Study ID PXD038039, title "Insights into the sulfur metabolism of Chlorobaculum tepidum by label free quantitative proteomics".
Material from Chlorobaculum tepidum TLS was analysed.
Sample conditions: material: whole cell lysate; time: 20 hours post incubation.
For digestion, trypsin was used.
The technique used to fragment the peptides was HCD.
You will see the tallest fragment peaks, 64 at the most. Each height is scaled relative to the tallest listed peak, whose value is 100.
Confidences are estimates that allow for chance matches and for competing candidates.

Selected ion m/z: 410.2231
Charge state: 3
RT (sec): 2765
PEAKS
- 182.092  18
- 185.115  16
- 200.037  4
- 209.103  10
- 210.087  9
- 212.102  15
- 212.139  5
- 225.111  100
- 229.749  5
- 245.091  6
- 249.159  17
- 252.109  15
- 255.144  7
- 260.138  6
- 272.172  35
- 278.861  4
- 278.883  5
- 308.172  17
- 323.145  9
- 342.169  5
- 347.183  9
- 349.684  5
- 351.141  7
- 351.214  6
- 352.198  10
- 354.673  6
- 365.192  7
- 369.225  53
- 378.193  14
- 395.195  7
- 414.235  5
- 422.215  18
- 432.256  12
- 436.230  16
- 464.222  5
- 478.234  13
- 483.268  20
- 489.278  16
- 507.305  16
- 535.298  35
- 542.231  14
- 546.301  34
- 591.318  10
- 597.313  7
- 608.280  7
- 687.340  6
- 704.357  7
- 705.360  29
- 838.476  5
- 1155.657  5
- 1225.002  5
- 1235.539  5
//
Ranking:
1. VAHNLPNNPPR, very high, 99%
Modified residues: none; Molecular formula: C53H85N19O15; Mass error: +0.2 ppm; Bonds covered: 7 of 10; Protein: Sulfite reductase, dissimilatory-type, beta subunit (dsrB-1, Q8KE39); Residues: 281-291; Residues whose order the peaks leave open: V1-H3, P10-R11
Peaks accounted for: [(272.172, "y2"), (369.225, "y3"), (185.115, "y3²⁺"), (483.268, "y4"), (597.313, "y5"), (308.172, "b3"), (422.215, "b4"), (535.298, "b5"), (255.144, "y2-NH3"), (351.214, "y3-H2O"), (352.198, "y3-NH3"), (365.192, "b7-NH3²⁺"), (507.305, "a5"), (323.145, "int AHN"), (436.230, "int AHNL")]